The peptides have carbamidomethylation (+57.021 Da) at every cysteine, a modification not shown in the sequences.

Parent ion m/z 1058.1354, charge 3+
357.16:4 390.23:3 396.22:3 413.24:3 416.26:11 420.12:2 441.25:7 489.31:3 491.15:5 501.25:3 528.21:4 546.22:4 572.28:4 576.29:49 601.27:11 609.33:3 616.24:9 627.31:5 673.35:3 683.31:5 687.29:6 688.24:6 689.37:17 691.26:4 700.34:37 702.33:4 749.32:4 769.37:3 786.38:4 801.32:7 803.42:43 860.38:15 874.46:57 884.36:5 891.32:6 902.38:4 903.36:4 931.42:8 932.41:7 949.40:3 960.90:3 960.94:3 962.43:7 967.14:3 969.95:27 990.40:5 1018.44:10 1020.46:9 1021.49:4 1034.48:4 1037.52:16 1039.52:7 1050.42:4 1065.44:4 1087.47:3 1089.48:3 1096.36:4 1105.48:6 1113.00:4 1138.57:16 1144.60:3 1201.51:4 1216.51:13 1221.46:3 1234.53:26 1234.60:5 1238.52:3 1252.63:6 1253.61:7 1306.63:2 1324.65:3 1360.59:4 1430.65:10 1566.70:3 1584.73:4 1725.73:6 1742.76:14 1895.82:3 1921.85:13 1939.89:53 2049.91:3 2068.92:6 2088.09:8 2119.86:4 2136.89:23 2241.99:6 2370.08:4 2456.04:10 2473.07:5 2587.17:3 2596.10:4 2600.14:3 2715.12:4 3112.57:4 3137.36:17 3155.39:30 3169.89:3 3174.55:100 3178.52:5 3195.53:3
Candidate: AQAGLCVCASSEPVCGSDANTYANLCQLR
Estimated confidence: 99%
Mods: only the fixed ones
Precursor error: +0.1 ppm
From protein: Serine protease HTRA1 (HTRA1, Q92743)
Position in protein: 105-133
Observed mass: 3171.384 Da
Residues whose order the peaks leave open: A1-L5, P13-V14, C15-A19, Q27-R29
Fragment ions:
mz,ion
357.16,int PVC
416.26,y3
441.25,b5
576.29,y4
601.27,b6
616.24,int PVCGSD
683.31,b7-17
689.37,y5
700.34,b7
786.38,y6-17
803.42,y6
860.38,b8
874.46,y7
931.42,b9
960.94,y17-18^2
969.95,y17^2
1018.44,b10
1034.48,y18^2
1037.52,y8
1087.47,b11-18
1105.48,b11
1113.00,y20-17^2
1138.57,y9
1216.51,b12-18
1234.53,b12
1234.60,y10-18
1252.63,y10
1306.63,y11-17
1430.65,b14
1725.73,y15-17
1742.76,y15
1921.85,y17-17
2049.91,y18-18
2241.99,y20
2456.04,y22-17
2473.07,y22
2715.12,y24-17

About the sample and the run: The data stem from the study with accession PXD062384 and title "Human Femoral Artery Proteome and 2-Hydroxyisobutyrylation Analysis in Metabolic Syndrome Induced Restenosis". Taxon: Homo sapiens. The protease here was trypsin. Instrument | timsTOF Pro. Fragment m/z values are singly charged equivalents where a charge could be assigned, and as recorded otherwise.